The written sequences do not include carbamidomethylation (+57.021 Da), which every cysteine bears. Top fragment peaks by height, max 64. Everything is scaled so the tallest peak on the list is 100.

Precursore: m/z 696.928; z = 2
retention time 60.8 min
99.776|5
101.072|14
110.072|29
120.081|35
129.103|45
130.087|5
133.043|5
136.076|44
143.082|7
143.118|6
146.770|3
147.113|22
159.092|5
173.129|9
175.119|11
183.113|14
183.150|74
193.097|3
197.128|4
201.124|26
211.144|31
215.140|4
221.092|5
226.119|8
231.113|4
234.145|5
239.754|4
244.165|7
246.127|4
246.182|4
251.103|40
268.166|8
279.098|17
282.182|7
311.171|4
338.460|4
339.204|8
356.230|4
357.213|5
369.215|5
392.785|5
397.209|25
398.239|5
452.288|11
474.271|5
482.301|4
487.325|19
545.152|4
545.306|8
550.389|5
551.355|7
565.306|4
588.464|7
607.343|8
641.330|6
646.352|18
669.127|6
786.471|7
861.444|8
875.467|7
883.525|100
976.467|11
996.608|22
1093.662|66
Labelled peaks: 147.113 -> y1, 246.182 -> y2, 487.325 -> y4, 883.525 -> y8, 996.608 -> y9, 1093.662 -> y10, 201.124 -> b2, 129.103 -> y1-H2O, 130.087 -> y1-NH3, 356.230 -> y3-H2O, 357.213 -> y3-NH3, 183.113 -> b2-H2O, 282.182 -> b3-H2O, 173.129 -> a2, 268.166 -> internal PIG, 397.209 -> internal PIGE, 452.288 -> internal PILQ, 551.355 -> internal PILQV, 607.343 -> internal PIGEPI, 101.072 -> imm. Q
Peptide: LSVPIGEPILQVK
How sure: 99%
Next best: none found
Elemental formula: C65H113N15O18 | Intensity explained: 46% | Bond coverage: 7 of 12 | Stretches of unproven order: L1-S2, G6-I9, L10-Q11

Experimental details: The sample analysed here came from Schistosoma mansoni. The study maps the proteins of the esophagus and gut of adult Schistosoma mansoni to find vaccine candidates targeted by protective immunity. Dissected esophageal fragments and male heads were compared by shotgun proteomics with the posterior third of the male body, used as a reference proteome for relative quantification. Cleaved with trypsin.